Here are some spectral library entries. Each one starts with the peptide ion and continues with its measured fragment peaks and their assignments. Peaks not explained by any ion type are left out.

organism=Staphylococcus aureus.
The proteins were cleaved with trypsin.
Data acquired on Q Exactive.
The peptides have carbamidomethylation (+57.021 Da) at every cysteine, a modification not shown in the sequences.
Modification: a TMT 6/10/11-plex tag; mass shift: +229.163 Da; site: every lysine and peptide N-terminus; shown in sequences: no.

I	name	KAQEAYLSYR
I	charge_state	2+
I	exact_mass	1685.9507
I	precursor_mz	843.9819
112.087 | 80 = R-17 immonium
136.076 | 129 = Y immonium
158.092 | 96 = y1-17
175.119 | 571 = y1
223.108 | 92 = int SY-28
230.170 | 549 = cleaved tag
251.102 | 49 = int SY
321.155 | 111 = y2-17
338.182 | 97 = y2
408.187 | 84 = y3-17
425.214 | 98 = y3
521.271 | 47 = y4-17
538.298 | 76 = y4
559.432 | 125 = a1
587.427 | 356 = b1
630.468 | 35 = a2
658.464 | 103 = b2
666.389 | 270 = b8-18^2
701.362 | 83 = y5
758.525 | 29 = a3
772.398 | 393 = y6
786.523 | 121 = b3
834.976 | 278 = parent-18^2
887.569 | 93 = a4
901.440 | 79 = y7
915.565 | 281 = b4
958.607 | 52 = a5
986.602 | 638 = b5
1011.490 | 17 = y8-18
1029.498 | 136 = y8
1100.535 | 403 = y9
1121.671 | 91 = a6
1149.665 | 999 = b6
1234.751 | 46 = a7
1262.749 | 608 = b7
1321.784 | 36 = a8
1331.771 | 89 = b8-18
1349.781 | 515 = b8
1494.830 | 141 = b9-18
Assignment confidence: very strong

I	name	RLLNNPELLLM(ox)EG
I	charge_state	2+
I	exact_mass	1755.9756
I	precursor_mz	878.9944
102.055 | 13 = E immonium
187.071 | 124 = y2-18
199.108 | 16 = int PE-28
199.180 | 34 = int LL-28
205.082 | 36 = y2
227.103 | 59 = int PE
227.175 | 57 = int LL
230.170 | 61 = cleaved tag
249.090 | 63 = int M(ox)E-28
259.074 | 45 = int M(ox)E-18
261.127 | 99 = int LM(ox)
277.085 | 120 = int M(ox)E
288.119 | 106 = y3-64
334.106 | 26 = y3-18
340.187 | 58 = int PEL
340.259 | 13 = int LLL
352.117 | 177 = y3
374.211 | 27 = int LLM(ox)
386.271 | 56 = b1
390.169 | 33 = int LM(ox)E
401.203 | 60 = y4-64
453.271 | 22 = int PELL
465.202 | 34 = y4
482.329 | 16 = b2-17
499.355 | 16 = b2
514.288 | 15 = y5-64
581.351 | 12 = b8-18^2
584.444 | 19 = a3
595.412 | 23 = b3-17
612.440 | 28 = b3
646.898 | 424 = b9^2
698.488 | 14 = a4
703.441 | 86 = b10^2
709.455 | 41 = b4-17
726.482 | 67 = b4
812.531 | 77 = a5
823.498 | 132 = b5-17
840.525 | 203 = b5
846.996 | 14 = parent-64^2
920.550 | 18 = b6-17
937.578 | 55 = b6
1038.626 | 221 = a7
1049.596 | 77 = b7-17
1066.621 | 999 = b7
1151.709 | 158 = a8
1162.684 | 70 = b8-17
1179.705 | 819 = b8
1264.793 | 138 = a9
1275.773 | 50 = b9-17
1292.789 | 108 = b9
1377.879 | 77 = a10
1405.877 | 36 = b10
Assignment confidence: very strong